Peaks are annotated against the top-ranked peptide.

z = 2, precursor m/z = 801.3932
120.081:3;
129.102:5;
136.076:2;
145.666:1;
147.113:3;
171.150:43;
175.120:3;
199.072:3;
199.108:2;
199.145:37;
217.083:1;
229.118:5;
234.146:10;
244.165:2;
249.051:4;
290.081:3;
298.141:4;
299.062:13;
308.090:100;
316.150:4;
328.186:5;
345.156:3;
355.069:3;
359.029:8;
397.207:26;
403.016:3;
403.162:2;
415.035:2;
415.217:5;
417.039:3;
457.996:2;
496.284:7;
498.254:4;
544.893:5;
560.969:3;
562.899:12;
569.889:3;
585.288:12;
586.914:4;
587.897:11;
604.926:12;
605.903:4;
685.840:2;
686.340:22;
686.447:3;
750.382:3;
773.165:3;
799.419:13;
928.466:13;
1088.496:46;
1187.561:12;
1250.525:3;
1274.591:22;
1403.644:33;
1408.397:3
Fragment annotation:
  129.102 y1-H2O
  136.076 Imm-Y
  147.113 y1
  171.150 a2
  199.072 internal ES-H2O
  199.145 b2
  217.083 internal ES
  229.118 internal VE
  234.146 y2
  290.081 internal C[Carbamidomethyl]E
  298.141 internal VES-H2O
  316.150 internal VES
  328.186 b3
  397.207 y3
  403.162 internal C[Carbamidomethyl]EL
  415.217 b4
  496.284 b5-H2O
  498.254 y4
  585.288 y5
  686.340 y6
  799.419 y7
  928.466 y8
  1088.496 y9
  1187.561 y10
  1274.591 y11
  1403.644 y12
Top candidate: VVESVC[Carbamidomethyl]ELTSTYSK
Confidence in the match: 0.99
Molecular formula: C68H112N16O26S; Theoretical neutral mass: 1600.7654 Da; Explained intensity: 61%; Bond coverage: 12 of 13; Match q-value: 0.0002; Organism: Ixodes scapularis; Observed mass: 1600.772 Da; Order taken from the database: none

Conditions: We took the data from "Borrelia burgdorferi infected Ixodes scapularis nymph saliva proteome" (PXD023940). The study identifies saliva proteins secreted by Ixodes scapularis nymph ticks, uninfected or infected with Borrelia burgdorferi, to find candidates linked to Lyme disease transmission. Saliva was collected non-invasively from unfed nymphs, from nymphs fed on rabbits every 12 h through 72 h, and from replete-fed nymphs. Each time point was analysed by LC-MS/MS in triplicate. Recorded for this sample: organism: Ixodes scapularis; material: saliva. Digestion: trypsin. Spectrometer: Q Exactive.